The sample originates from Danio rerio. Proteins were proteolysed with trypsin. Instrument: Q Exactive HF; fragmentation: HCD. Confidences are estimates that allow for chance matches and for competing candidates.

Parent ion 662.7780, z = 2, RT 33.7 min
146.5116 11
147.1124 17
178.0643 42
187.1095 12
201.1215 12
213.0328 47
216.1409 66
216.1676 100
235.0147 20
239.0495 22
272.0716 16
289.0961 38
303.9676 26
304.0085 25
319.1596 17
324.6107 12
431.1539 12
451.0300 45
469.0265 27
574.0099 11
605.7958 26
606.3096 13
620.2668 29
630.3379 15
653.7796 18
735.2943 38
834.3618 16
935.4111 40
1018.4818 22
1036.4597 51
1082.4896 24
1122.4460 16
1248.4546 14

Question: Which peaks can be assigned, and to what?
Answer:
y1	147.1124
b2-NH3	272.0716
b2	289.0961
y3	319.1596
y5	620.2668
y6	735.2943
y7	834.3618
y8	935.4111
y9	1036.4597

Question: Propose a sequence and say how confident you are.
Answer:
1. C(+57.02)QTTVDWDGDK (99%)

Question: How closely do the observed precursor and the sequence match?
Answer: Error in ppm: +1.0 (calculated m/z 662.7773).

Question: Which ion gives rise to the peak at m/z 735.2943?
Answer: The ion y6 accounts for m/z 735.2943: the last 6 residues (DWDGDK), charge 1+.